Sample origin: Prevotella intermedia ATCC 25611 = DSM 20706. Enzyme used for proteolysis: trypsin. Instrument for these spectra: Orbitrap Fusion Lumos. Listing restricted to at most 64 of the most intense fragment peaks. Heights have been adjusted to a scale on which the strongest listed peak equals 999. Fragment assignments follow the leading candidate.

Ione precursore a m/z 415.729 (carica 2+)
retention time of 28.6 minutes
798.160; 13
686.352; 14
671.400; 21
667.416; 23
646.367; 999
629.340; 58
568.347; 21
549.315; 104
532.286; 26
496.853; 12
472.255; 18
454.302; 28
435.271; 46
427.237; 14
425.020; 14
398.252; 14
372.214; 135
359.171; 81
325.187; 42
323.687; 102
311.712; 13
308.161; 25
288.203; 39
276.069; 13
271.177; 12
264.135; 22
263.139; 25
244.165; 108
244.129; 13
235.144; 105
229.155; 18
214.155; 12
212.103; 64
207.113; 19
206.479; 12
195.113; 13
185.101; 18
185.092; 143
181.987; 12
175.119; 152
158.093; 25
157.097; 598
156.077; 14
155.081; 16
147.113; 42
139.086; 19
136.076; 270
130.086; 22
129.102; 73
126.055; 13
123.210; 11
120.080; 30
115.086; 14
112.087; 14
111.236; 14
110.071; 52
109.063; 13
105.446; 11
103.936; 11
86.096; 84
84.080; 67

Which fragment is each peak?
175.119 is y1 | 288.203 is y2 | 435.271 is y3 | 549.315 is y4 | 646.367 is y5 | 323.687 is y5++ | 372.214 is y6++ | 185.092 is b2 | 158.093 is y1-NH3 | 271.177 is y2-NH3 | 532.286 is y4-NH3 | 629.340 is y5-NH3 | 264.135 is b3-H2O | 157.097 is a2 | 195.113 is PP internal | 212.103 is PN internal | 359.171 is PNF internal | 472.255 is PNFI internal | 86.096 is immonium L/I | 112.087 is immonium R-NH3 | 120.080 is immonium F

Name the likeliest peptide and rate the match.
- SPPNFIR (secure)

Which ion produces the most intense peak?
That peak, m/z 646.367, is y5: the last 5 residues (PNFIR), charge 1+.